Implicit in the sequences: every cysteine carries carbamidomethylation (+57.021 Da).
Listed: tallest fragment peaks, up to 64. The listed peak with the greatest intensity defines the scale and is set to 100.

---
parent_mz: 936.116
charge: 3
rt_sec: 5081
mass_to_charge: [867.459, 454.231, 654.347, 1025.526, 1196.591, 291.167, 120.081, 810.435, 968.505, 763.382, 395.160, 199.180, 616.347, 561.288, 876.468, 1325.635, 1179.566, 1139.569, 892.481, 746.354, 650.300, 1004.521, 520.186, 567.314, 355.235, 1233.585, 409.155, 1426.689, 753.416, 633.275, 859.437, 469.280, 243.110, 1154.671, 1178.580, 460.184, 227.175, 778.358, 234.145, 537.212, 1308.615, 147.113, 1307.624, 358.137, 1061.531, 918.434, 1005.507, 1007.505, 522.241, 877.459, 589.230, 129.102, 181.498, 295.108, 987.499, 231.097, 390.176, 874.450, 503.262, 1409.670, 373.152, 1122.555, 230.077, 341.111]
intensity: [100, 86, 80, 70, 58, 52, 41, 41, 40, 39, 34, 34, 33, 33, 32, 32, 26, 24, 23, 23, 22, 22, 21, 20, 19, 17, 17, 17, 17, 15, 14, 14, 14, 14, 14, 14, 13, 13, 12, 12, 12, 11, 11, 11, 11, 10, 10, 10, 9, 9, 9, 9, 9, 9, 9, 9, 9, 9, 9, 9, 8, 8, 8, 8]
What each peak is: {"Imm-F": 120.081, "y(1)-H2O": 129.102, "y(1)": 147.113, "a(2)": 199.180, "b(2)": 227.175, "internal-GGD": 230.077, "internal-TE": 231.097, "y(2)": 234.145, "internal-QN": 243.110, "y(3)": 291.167, "b(3)": 355.235, "internal-QGGD": 358.137, "internal-QNF": 390.176, "internal-NFM[+15.9949]": 409.155, "y(4)": 454.231, "b(4)": 469.280, "internal-IQNF": 503.262, "internal-NFM[+15.9949]I": 522.241, "internal-QNFM[+15.9949]": 537.212, "y(12)-H2O++": 561.288, "y(5)": 567.314, "b(5)": 616.347, "y(6)": 654.347, "b(6)-NH3": 746.354, "y(7)": 753.416, "b(6)": 763.382, "y(8)": 810.435, "b(7)-NH3": 859.437, "y(9)": 867.459, "b(7)": 876.468, "y(10)": 968.505, "b(8)-NH3": 987.499, "b(8)": 1004.521, "y(11)": 1025.526, "y(12)": 1139.569, "y(13)-H2O": 1178.580, "y(13)-NH3": 1179.566, "y(13)": 1196.591, "b(11)": 1233.585, "y(14)-H2O": 1307.624, "y(14)-NH3": 1308.615, "y(14)": 1325.635, "y(15)": 1426.689}
Proposed sequence: IIQNFM[+15.9949]IQGGDFTEGNGTGGVSIYGSK 99%
Mods: oxidation on M6
Elemental formula: C122H188N32O42S
Calculated mass: 2805.3280 Da
Intensity explained: 81%
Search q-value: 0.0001
Protein match: Peptidyl-prolyl cis-trans isomerase (KIW84_064279, A0A9D4WB51)
Position in protein: 133-159
Measured neutral mass: 2805.326 Da
Order not fixed by the main ion series: G9-D11

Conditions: Sample species: Lathyrus oleraceus. Recorded for this sample: material: chloroplast membrane fraction; extract: sucrose gradient membrane fraction, in-gel tryptic digest. Protease: trypsin. Acquired on Orbitrap Eclipse.